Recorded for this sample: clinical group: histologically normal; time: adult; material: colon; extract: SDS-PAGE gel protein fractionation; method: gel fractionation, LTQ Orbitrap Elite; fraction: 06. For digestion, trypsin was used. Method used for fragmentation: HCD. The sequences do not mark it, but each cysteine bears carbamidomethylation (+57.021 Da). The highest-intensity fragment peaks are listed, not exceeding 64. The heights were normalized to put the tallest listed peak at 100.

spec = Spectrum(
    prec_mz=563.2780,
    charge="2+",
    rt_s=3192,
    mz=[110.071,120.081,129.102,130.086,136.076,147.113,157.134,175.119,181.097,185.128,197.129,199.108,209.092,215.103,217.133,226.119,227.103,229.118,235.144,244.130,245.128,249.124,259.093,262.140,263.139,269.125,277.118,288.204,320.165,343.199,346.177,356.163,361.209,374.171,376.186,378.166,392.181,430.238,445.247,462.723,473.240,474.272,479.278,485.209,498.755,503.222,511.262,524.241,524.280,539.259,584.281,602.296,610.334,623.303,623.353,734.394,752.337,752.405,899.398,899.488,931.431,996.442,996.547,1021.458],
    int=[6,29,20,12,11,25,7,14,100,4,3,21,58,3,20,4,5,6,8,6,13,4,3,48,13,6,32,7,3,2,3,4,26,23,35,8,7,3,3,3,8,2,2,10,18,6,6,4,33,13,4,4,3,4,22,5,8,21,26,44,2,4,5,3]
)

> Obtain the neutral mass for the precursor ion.
1124.541 Da, where the mass equals 2 times (m/z − 1.00728).

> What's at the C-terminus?
That is lysine (K).

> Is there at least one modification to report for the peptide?
Yes, modified as follows: acetylation on the N-terminus.

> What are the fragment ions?
* 147.113 = y(1) +K
* 262.140 = y(2) +D
* 361.209 = y(3) +V
* 498.755 = y(8)++
* 227.103 = b(2) +[+42.0106]-SP
* 374.171 = b(3) +F
* 129.102 = y(1)-H2O
* 130.086 = y(1)-NH3
* 244.130 = y(2)-H2O
* 343.199 = y(3)-H2O
* 209.092 = b(2)-H2O
* 356.163 = b(3)-H2O
* 199.108 = a(2)
* 346.177 = a(3)
* 376.186 = internal FEV
* 378.166 = internal YVD
* 392.181 = internal EVY
* 473.240 = internal PFEV
* 120.081 = F immonium
* 136.076 = Y immonium

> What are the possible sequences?
[+42.0106]-SPFEVYVDK (prob. 99%)

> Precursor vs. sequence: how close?
We calculate m/z 563.2768, so the error is +2.2 ppm.